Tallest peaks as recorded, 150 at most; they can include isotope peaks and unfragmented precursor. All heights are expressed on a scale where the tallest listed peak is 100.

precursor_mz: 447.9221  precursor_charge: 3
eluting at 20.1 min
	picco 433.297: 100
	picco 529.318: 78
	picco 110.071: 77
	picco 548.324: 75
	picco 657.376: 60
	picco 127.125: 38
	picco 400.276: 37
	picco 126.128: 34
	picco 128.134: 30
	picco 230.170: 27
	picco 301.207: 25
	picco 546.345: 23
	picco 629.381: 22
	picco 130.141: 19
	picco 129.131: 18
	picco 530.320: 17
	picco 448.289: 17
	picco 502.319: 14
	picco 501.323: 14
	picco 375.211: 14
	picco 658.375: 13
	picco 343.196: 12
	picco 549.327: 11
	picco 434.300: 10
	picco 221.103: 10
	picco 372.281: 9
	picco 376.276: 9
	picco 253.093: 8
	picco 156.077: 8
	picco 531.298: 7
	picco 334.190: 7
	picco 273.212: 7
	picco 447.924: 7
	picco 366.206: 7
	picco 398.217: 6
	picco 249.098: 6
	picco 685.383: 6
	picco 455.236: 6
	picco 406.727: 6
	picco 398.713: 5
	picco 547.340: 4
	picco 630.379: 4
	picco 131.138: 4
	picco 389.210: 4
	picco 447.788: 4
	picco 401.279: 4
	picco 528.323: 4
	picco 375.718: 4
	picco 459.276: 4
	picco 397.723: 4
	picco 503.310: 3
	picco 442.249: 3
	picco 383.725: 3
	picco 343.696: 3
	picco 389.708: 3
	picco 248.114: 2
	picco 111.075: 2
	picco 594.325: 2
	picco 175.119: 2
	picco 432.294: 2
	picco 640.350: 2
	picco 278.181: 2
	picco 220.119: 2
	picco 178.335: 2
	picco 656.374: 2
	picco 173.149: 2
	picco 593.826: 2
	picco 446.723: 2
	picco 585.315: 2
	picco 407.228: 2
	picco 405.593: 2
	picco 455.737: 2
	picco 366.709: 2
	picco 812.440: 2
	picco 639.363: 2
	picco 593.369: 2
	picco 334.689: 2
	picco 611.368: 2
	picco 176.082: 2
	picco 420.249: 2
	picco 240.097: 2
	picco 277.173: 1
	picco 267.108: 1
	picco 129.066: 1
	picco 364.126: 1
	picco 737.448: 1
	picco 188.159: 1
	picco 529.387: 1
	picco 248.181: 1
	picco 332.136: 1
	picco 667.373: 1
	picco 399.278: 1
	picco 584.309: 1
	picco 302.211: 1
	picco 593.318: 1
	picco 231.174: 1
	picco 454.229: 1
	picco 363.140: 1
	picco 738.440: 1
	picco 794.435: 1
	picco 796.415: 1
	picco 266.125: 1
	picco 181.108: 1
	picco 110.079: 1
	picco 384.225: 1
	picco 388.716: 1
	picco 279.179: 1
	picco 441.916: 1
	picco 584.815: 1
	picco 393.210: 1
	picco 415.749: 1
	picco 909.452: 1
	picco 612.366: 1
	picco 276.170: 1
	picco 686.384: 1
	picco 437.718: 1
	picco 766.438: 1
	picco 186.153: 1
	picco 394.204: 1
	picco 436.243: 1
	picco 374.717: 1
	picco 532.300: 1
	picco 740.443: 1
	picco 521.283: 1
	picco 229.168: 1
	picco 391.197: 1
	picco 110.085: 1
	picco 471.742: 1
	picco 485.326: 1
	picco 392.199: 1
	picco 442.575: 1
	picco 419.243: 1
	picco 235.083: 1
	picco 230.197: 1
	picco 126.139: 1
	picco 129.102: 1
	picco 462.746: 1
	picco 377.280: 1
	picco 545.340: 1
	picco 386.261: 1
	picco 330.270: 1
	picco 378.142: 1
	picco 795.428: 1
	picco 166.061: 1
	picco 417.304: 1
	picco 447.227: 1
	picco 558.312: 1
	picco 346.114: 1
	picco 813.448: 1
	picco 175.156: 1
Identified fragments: 376.276 [y1], 433.297 [y2], 548.324 [y3], 685.383 [y4], 343.196 [y4 2+], 471.742 [y6 2+], 521.283 [y7 2+], 301.207 [b1], 400.276 [b2], 529.318 [b3], 657.376 [b4], 794.435 [b5], 397.723 [b5 2+], 455.236 [b6 2+], 531.298 [y3-NH3], 667.373 [y4-H2O], 796.415 [y5-NH3], 398.713 [y5-NH3 2+], 639.363 [b4-H2O], 640.350 [b4-NH3], 388.716 [b5-H2O 2+], 389.210 [b5-NH3 2+], 273.212 [a1], 372.281 [a2], 501.323 [a3], 629.381 [a4], 766.438 [a5], 441.916 [precursor-H2O 3+], 442.249 [precursor-NH3 3+], 447.924 [precursor 3+], 253.093 [int. HN(deam)], 266.125 [int. QH], 110.071 [imm H], 230.170 [cleaved tag], 126.128 [reporter ion], 127.125 [reporter ion], 128.134 [reporter ion], 129.131 [reporter ion], 130.141 [reporter ion], 131.138 [reporter ion], 111.075 [imm H M+1], 231.174 [cleaved tag M+1], 302.211 [b1 M+1], 343.696 [y4 2+ M+1], 377.280 [y1 M+1], 389.708 [b5-NH3 2+ M+1], 401.279 [b2 M+1], 434.300 [y2 M+1], 455.737 [b6 2+ M+1], 530.320 [b3 M+1], 532.300 [y3-NH3 M+1], 549.327 [y3 M+1], 630.379 [a4 M+1], 658.375 [b4 M+1], 686.384 [y4 M+1]
Peptide: (tmt)-AVEQHN(deam)GK(tmt) (prob. 0.99)
PTMs: a TMT 6/10/11-plex tag on the N-terminus, deamidation on N6 and a TMT 6/10/11-plex tag on K8; Calculated monoisotopic mass: 1340.7454 Da; Precursor mass error: -0.7 ppm; Share of listed intensity explained: 77%; Bond coverage: 7 of 7; Observed mass: 1340.744 Da; Residues whose order the peaks leave open: none

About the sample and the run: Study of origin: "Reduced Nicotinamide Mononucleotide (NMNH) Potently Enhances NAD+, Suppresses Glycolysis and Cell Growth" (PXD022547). Taxonomy: Homo sapiens. Conditions of this sample: material: cultured cells. The protease used was trypsin. Fragmentation was carried out by HCD, with Orbitrap Fusion Lumos as the instrument.